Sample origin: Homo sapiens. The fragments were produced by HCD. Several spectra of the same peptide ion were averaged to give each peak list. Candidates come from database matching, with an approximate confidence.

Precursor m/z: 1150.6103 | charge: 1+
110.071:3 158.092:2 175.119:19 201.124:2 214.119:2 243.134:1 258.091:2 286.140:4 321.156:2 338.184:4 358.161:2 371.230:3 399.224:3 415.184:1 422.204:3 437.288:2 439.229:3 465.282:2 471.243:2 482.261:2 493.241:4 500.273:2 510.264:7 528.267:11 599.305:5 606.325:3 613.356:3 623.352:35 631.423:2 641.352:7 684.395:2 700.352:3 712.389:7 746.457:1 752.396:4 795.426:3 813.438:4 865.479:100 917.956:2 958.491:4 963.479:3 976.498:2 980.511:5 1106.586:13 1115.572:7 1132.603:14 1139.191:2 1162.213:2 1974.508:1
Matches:
1) GLDIEIATYR, probability 0.99
Modifications: none | Calculated mass: 1149.6030 Da | Explained intensity: 80% | Order not shown by the fragments: G1-L2
Peak identities: 175.119: y1, 243.134: internal-IE, 286.140: b3, 338.184: y2, 358.161: internal-DIE, 371.230: a4, 399.224: b4, 439.229: y3, 471.243: internal-LDIE, 500.273: a5, 510.264: y4, 528.267: b5, 606.325: y5-NH3, 613.356: a6, 623.352: y5, 641.352: b6, 684.395: a7, 712.389: b7, 752.396: y6, 795.426: b8-H2O, 813.438: b8, 865.479: y7, 958.491: b9-H2O, 963.479: y8-NH3, 976.498: b9, 980.511: y8, 1132.603: precursor-H2O